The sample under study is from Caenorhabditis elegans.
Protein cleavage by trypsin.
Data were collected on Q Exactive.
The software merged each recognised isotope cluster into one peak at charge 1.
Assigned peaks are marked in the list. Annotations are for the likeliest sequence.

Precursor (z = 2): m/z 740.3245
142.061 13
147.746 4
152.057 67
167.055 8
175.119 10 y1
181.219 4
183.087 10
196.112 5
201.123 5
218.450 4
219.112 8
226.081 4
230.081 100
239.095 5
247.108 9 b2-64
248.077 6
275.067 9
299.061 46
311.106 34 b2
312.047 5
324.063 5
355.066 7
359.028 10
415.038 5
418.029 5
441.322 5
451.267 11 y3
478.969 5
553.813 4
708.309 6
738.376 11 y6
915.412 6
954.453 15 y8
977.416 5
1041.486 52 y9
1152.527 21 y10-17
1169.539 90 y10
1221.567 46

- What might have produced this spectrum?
  YM(ox)QSSETADIYR
Certainty: 99%

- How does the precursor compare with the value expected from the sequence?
  Taking 740.3247 as the calculated m/z, the error equals -0.2 ppm.